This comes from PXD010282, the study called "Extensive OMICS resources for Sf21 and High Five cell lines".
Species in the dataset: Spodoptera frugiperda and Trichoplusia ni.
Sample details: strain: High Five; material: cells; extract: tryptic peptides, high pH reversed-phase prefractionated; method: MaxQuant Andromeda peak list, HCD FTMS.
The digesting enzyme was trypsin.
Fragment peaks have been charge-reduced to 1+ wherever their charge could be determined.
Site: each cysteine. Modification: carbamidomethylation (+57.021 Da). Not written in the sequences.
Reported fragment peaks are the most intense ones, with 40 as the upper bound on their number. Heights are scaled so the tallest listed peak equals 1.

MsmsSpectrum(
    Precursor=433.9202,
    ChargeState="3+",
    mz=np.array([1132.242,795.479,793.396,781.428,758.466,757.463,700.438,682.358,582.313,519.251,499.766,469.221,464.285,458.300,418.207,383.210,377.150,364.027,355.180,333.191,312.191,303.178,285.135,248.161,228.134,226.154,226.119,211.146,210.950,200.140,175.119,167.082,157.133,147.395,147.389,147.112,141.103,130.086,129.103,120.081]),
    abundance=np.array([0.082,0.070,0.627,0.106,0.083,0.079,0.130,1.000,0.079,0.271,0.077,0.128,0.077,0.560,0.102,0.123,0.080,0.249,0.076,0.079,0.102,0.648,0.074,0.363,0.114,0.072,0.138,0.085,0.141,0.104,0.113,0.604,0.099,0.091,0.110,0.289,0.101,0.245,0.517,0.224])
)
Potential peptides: {"QMLNLNKPLTK": "high, 99%"}
Chemical formula: C57H102N16O16S
Calculated mass: 1298.7380 Da
Precursor mass error: +0.6 ppm
Intensity explained: 31%
Bonds covered: 5 of 10
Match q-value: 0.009
Precursor neutral mass: 1298.739 Da
Assignments:
mz,ion
129.103,y1-18
130.086,y1-17
147.112,y1
248.161,y2
312.191,internal PLT
355.180,b3-18
458.300,y4
464.285,y8(2+)
469.221,b4-18
582.313,b5-18
700.438,y6